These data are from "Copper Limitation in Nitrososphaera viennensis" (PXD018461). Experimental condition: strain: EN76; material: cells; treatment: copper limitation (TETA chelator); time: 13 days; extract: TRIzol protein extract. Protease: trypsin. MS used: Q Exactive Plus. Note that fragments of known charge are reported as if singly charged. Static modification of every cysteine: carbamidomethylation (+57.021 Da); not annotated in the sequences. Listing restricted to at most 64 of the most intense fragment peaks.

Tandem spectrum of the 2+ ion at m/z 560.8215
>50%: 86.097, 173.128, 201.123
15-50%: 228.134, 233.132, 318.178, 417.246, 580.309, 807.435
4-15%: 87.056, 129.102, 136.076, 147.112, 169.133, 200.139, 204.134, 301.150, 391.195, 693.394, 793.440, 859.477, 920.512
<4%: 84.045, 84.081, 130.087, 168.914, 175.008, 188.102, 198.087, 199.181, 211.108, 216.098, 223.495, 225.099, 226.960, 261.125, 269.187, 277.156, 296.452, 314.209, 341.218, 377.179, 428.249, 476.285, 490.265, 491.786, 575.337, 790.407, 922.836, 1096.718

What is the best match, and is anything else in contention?
SLINIYVNGK
Estimated confidence: 99%

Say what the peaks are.
86.10 → imm(L/I)
173.13 → a_2
201.12 → b_2
580.31 → y_5
318.18 → y_3
807.44 → y_7
228.13 → internal-IN
417.25 → y_4
920.51 → y_8
693.39 → y_6
391.20 → internal-NIY
147.11 → y_1
136.08 → imm(Y)
204.13 → y_2
200.14 → internal-IN-CO
301.15 → y_3-NH3
129.10 → y_1-H2O
87.06 → imm(N)
428.25 → b_4
130.09 → y_1-NH3
314.21 → b_3
277.16 → internal-IY
341.22 → internal-LIN
490.27 → internal-NIYV
84.08 → imm(K-NH3)
790.41 → y_7-NH3
377.18 → internal-YVN

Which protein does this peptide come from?
Putative molybdopterin biosynthesis protein MoeB (NVIE_020560, A0A060HS36), residues 56 to 65.

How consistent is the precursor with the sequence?
Computed m/z 560.8217, giving -0.3 ppm error.

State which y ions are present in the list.
y1, y2, y3, y4, y5, y6, y7 and y8.

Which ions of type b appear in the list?
b2, b3 and b4.